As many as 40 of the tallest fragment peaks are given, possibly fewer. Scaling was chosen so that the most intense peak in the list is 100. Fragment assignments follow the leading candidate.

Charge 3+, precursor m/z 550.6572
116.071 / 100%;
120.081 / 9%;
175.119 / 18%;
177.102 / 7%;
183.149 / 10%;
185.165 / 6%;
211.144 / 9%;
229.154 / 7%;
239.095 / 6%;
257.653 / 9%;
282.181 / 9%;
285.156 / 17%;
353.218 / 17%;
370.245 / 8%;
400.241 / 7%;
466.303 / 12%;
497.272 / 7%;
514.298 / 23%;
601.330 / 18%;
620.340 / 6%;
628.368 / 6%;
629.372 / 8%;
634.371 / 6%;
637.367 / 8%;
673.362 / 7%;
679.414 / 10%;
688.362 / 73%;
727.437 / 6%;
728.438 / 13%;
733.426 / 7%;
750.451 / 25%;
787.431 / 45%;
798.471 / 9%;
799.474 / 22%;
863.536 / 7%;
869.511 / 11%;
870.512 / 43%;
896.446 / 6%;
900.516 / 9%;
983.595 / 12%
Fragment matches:
  175.119 y(1) +R
  514.298 y(4) +PLE
  257.653 y(4)²⁺
  601.330 y(5) +S
  688.362 y(6) +S
  787.431 y(7) +V
  900.516 y(8) +I
  285.156 b(3) +LGN
  679.414 b(7)
  750.451 b(8) +A
  863.536 b(9) +I
  497.272 y(4)-NH3
  733.426 b(8)-NH3
  183.149 internal IP-CO
  211.144 internal IP
  282.181 internal PLA
  353.218 internal PLAA
  466.303 internal PLAAI
Ranking:
1. LGNIPLAAIVSSPLER, probability 0.99
Formula: C74H128N20O22 | Mass error: -0.9 ppm | Share of listed intensity explained: 51% | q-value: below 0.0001 | Source protein: Phosphatase (FRAAL2854, Q0RLV6) | Position in protein: 43-58 | Residues the ladder does not order: L1-N3, I4-A7, P13-E15
Likely interfering peptide: KSLADIVAALP (2+, m/z 549.33): y(1) 116.071, y(2) 229.154, b(6) 628.368, b(7) 727.437, b(8) 798.471, b(9) 869.511

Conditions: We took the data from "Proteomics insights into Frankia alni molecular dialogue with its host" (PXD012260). The analysed material came from Frankia alni ACN14a. Experimental condition: strain: ACN14a. Protease: trypsin. Instrument = Q Exactive.